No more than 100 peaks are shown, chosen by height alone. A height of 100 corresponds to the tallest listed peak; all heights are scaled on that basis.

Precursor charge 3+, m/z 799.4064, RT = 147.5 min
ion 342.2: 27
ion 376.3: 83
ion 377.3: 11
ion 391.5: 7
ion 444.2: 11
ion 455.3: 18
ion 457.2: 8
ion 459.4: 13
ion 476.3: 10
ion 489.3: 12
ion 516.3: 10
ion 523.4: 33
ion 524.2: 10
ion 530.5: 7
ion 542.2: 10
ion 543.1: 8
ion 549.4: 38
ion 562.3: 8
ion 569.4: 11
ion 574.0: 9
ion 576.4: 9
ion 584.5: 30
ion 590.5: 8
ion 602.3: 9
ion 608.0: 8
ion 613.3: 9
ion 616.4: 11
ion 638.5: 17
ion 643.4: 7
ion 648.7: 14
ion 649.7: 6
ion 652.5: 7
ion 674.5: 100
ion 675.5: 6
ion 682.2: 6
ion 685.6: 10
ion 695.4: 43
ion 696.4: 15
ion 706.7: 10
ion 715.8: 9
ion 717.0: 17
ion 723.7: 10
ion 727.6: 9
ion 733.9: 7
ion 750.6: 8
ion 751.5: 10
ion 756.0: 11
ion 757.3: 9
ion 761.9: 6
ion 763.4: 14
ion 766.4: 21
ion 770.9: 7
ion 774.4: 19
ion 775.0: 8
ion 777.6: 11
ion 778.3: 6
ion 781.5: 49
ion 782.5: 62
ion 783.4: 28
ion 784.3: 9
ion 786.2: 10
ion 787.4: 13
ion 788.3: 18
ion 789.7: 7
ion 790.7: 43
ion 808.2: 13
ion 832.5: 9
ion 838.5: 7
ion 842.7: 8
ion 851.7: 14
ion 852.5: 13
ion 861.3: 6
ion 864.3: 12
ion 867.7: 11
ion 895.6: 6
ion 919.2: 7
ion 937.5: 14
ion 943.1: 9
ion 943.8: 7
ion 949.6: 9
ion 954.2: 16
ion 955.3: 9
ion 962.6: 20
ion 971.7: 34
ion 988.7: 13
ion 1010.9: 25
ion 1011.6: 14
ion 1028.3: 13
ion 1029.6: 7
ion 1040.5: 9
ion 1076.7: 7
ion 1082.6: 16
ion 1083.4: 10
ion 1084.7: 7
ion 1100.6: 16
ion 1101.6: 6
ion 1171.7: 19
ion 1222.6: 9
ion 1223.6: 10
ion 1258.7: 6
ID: (ac)-ADILSQSETLASQDLSGDFK(tmt)
Probability correct: 99%
Modifications: acetylation on the N-terminus and a TMT 6/10/11-plex tag on K20
Calculated monoisotopic mass: 2395.1958 Da
Matched intensity: 37%
Backbone bonds with an ion: 15 of 19
Residues whose order the peaks leave open: A1-D2, S5-Q6, T9-L10, Q13-D14
Peak assignments: 376.3 is y1, 523.4 is y2, 638.5 is y3, 695.4 is y4, 782.5 is y5, 895.6 is y6, 756.0 is y12^2+, 864.3 is y14^2+, 971.7 is y16^2+, 1028.3 is y17^2+, 1084.7 is y18^2+, 342.2 is b3, 455.3 is b4, 757.3 is b7, 1100.6 is b10, 1171.7 is b11, 1258.7 is b12, 751.5 is b14^2+, 808.2 is b15^2+, 851.7 is b16^2+, 937.5 is b18^2+, 1082.6 is b10-H2O, 377.3 is y1 iso1, 524.2 is y2 iso1, 696.4 is y4 iso1, 783.4 is y5 iso1, 1083.4 is b10-H2O iso1, 1101.6 is b10 iso1

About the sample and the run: Sample source (organism): Homo sapiens. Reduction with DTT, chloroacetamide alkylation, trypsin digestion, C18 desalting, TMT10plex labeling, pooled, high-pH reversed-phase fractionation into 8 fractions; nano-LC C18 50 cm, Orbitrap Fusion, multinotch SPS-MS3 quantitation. The peptides result from digestion with trypsin. Mass spectrometer Orbitrap Fusion, fragmentation CID. Expect fragment mass errors of up to 0.5 m/z.